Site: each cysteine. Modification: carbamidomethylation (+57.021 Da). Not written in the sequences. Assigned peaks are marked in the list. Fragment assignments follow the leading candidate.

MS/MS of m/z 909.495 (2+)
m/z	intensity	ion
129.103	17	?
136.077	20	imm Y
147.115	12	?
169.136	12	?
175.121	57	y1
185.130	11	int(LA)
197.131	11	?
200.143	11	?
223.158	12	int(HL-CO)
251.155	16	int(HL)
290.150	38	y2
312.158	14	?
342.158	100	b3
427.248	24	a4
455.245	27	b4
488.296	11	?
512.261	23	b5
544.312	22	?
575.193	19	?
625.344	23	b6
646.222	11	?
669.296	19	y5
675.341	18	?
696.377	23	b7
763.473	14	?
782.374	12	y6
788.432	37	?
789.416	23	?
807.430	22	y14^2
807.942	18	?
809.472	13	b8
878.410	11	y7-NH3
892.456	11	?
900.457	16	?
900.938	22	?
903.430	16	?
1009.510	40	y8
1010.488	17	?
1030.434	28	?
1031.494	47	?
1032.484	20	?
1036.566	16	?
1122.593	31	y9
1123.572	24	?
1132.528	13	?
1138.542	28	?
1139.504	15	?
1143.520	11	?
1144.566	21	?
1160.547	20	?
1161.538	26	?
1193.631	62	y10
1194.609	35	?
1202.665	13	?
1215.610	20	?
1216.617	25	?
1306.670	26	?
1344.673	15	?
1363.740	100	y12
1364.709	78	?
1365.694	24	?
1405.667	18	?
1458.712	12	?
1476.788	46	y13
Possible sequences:
1. FGHLGLAINLITYDDR 99%
Mods: none | Molecular formula: C83H128N22O24 | Explained intensity: 46% | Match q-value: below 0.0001 | Protein: Probable ATP-dependent RNA helicase DDX6 (DDX6, P26196) | Location: 428-443 | Protein's organism: Homo sapiens | Neutral mass: 1816.975 Da | Order not shown by the fragments: F1-G2, N9-L10, T12-D14

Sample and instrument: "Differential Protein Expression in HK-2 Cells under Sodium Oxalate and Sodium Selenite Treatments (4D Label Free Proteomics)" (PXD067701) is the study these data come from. Origin (species): Homo sapiens. Experimental condition: strain: HK-2; material: cells. Cleavage enzyme: trypsin. Recorded with HCD fragmentation (instrument: Q Exactive).